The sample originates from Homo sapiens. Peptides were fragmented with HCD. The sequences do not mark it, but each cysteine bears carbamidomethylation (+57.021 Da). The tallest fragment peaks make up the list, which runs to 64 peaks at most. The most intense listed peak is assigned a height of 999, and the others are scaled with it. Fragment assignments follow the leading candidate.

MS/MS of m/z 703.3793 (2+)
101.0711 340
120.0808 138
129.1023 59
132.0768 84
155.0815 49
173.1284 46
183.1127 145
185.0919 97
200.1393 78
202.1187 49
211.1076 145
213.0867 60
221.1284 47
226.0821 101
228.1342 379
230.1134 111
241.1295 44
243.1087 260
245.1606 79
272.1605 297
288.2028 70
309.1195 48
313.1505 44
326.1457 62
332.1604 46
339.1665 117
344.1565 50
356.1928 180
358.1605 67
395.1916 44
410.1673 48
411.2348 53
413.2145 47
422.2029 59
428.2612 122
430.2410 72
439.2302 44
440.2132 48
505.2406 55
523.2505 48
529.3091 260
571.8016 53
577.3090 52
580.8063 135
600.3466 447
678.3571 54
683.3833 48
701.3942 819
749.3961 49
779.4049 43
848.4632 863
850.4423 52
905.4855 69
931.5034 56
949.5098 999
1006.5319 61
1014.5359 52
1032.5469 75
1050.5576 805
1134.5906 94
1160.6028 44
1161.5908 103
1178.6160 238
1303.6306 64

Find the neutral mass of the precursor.
1404.744 Da [(m/z − 1.00728) × 2].

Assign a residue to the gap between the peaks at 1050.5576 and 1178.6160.
The spacing comes out at 128.0584. That corresponds to glutamine (Q), residue mass 128.0586.

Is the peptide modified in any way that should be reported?
Modifications to report: none.

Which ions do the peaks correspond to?
y(9) (949.5098); y(8) (848.4632); y(7) (701.3942); y(10) (1050.5576); y(6) (600.3466); b(2) (228.1342); imm(Q) (101.0711); y(3) (272.1605); y(5) (529.3091); internal NQ (243.1087); y(11) (1178.6160); b(3) (356.1928); b(2)-NH3 (211.1076); imm(F) (120.0808); y(11)-H2O++ (580.8063); y(4) (428.2612); b(3)-NH3 (339.1665); internal QT (230.1134); y(11)-NH3 (1161.5908); b(10) (1134.5906); a(2) (200.1393); y(10)-H2O (1032.5469); internal TATR (430.2410); internal NQT-H2O (326.1457); y(9)-H2O (931.5034); y(4)-NH3 (411.2348); internal NQT (344.1565); internal PG (155.0815); internal QT-CO (202.1187); b(4)-NH3 (440.2132); y(7)-H2O (683.3833); y(11)-H2O (1160.6028); b(4)-H2O (439.2302)

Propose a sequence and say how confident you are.
LNQTTFTATRPGV
ID confidence: confident, 99%

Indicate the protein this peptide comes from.
Cytochrome c oxidase subunit 2 (MT-CO2, P00403), residues 179 to 191.

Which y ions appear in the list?
y3, y4, y5, y6, y7, y8, y9, y10 and y11.

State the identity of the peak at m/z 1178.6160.
mz=1178.6160; ion=y(11); description=the last 11 residues (QTTFTATRPGV), charge 1+

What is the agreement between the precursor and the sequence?
Computed m/z 703.3753, giving +5.6 ppm error.